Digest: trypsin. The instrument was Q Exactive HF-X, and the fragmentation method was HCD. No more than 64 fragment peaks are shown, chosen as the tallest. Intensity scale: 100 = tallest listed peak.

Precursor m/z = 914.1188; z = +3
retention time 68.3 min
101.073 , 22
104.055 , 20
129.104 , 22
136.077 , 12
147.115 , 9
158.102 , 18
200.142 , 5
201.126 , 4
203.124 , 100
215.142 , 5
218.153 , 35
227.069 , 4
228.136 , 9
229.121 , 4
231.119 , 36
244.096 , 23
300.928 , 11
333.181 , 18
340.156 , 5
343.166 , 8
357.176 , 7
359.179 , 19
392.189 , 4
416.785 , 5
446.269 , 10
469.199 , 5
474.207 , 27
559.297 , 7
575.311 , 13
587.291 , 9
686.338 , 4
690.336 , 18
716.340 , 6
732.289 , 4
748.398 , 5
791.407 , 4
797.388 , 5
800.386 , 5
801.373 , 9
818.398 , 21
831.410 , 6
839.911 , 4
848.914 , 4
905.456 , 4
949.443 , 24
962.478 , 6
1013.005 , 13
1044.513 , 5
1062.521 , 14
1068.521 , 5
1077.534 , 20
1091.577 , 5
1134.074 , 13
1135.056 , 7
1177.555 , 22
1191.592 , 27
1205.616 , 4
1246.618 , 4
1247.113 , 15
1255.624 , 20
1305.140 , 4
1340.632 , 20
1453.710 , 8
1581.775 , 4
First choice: MVQDIETNIDKLYDLMQDEIDAK - 99%
Modified residues: none
Mass error: +13.2 ppm
Explained intensity: 88%
Species: Carnobacterium maltaromaticum
Measured neutral mass: 2739.335 Da
Stretches of unproven order: none
Fragment assignments:
y1	147.115
y2	218.153
y3	333.181
y4	446.269
y5	575.311
y6	690.336
y7	818.398
y8	949.443
y9	1062.521
y10	1177.555
y11	1340.632
y12	1453.710
y13	1581.775
y13(2+)	791.407
y14(2+)	848.914
y15(2+)	905.456
y16(2+)	962.478
y17(2+)	1013.005
y18(2+)	1077.534
y19(2+)	1134.074
y20(2+)	1191.592
y21(2+)	1255.624
y22(2+)	1305.140
b2	231.119
b3	359.179
b4	474.207
b5	587.291
b6	716.340
b9	1044.513
b14(2+)	839.911
y1-H2O	129.104
y2-H2O	200.142
y2-NH3	201.126
y7-H2O	800.386
y7-NH3	801.373
y18-H2O(2+)	1068.521
y21-H2O(2+)	1246.618
y21-NH3(2+)	1247.113
b14-NH3(2+)	831.410
a2	203.124
a5	559.297
VQ internal	228.136
DI internal	229.121
QD internal	244.096
VQD internal	343.166
LYD internal	392.189
immonium Q	101.073
immonium M	104.055
immonium Y	136.077